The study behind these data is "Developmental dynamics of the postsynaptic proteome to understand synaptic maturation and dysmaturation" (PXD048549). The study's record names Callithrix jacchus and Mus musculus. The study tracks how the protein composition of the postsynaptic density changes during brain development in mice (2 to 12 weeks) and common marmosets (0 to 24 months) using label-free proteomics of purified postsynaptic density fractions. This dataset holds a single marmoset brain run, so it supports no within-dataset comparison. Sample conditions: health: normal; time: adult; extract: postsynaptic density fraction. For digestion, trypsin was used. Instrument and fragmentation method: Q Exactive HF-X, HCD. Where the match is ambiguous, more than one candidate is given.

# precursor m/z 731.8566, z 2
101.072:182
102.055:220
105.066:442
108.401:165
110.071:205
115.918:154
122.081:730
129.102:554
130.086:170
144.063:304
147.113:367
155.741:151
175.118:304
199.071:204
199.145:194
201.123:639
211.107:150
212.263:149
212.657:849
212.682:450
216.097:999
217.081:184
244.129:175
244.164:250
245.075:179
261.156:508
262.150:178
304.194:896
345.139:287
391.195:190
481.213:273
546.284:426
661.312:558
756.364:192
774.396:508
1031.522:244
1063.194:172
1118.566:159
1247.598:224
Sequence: SQESSAVLN[Deamidated]GEVNK - confident, 99%
Modifications: deamidation on N9 | Elemental formula: C59H99N17O26 | Theoretical neutral mass: 1461.6947 Da | Precursor error: +2.7 ppm | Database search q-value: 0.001 | Taxon: Callithrix jacchus | Measured neutral mass: 1461.699 Da
Ions assigned:
101.07  immonium Q
102.06  immonium E
129.10  y1-H2O
130.09  y1-NH3
147.11  y1
199.07  b2-NH3
216.10  b2
244.13  y2-NH3
261.16  y2
345.14  b3
546.28  y5
661.31  y6
774.40  y7
1031.52  y10
1118.57  y11
1247.60  y12